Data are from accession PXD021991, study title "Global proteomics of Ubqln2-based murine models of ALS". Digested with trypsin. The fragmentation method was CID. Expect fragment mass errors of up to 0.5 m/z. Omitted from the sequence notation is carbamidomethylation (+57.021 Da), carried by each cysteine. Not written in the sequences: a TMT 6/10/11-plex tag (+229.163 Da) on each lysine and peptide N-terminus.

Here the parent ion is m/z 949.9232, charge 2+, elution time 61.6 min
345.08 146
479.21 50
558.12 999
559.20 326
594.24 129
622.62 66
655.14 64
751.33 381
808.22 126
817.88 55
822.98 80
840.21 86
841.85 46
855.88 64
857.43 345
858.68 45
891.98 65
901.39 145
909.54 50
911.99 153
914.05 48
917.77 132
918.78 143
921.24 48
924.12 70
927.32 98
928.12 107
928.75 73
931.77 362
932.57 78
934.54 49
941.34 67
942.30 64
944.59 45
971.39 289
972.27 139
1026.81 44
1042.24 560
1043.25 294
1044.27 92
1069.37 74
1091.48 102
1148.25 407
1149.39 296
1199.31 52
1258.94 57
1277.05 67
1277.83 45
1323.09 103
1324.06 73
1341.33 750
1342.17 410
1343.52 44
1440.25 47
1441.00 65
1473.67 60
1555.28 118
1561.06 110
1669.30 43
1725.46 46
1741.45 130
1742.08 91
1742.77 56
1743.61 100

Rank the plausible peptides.
DNYEGYAPSDGYYR
Confidence in the match: 0.99

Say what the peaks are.
b1 (345.08), y4 (558.12), y4+i (559.20), a3 (594.24), y5-H2O (655.14), b4 (751.33), b5 (808.22), y7-NH3 (840.21), y7 (857.43), y8 (928.12), b6 (971.39), b6+i (972.27), b7 (1042.24), b7+i (1043.25), y9 (1091.48), y10 (1148.25), y10+i (1149.39), b10 (1341.33), b10+i (1342.17)

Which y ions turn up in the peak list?
y4, y7, y8, y9 and y10.